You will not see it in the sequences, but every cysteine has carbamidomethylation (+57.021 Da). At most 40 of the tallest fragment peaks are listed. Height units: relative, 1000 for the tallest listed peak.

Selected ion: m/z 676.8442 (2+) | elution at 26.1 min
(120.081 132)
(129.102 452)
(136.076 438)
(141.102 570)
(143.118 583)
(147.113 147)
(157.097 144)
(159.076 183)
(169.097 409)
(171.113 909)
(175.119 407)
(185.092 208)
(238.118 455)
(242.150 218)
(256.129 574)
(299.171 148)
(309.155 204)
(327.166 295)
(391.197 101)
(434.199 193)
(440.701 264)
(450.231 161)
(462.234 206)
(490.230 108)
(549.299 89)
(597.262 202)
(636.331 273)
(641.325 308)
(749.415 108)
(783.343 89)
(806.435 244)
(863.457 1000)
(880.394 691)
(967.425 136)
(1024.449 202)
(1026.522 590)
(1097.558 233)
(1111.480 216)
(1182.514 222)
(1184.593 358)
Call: APSAYGGLSVSSTR
Chance of being right: 0.99
Close rivals: none in contention
Mods: none; Chemical formula: C57H93N17O21; Monoisotopic mass: 1351.6732 Da; Mass error: +0.5 ppm; Bonds covered: 11 of 13; Order not shown by the fragments: S11-T13
Annotation:
imm. Y: 136.076
a2+: 141.102
int. GL-CO: 143.118
int. PS-CO: 157.097
int. SA: 159.076
b2+: 169.097
int. GL: 171.113
y1+: 175.119
int. PS: 185.092
b3-H2O+: 238.118
b3+: 256.129
a4+: 299.171
b4-H2O+: 309.155
b4+: 327.166
int. YGGL: 391.197
y4+: 450.231
a5+: 462.234
b5+: 490.230
y5+: 549.299
y6+: 636.331
y13++: 641.325
y7+: 749.415
y8+: 806.435
y9+: 863.457
y10+: 1026.522
y11+: 1097.558
y12+: 1184.593

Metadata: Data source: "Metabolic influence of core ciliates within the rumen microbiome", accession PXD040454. Species: Capra hircus. Recorded for this sample: material: rumen fluid. The peptides result from digestion with trypsin. Measurements were performed with Q Exactive HF as the instrument.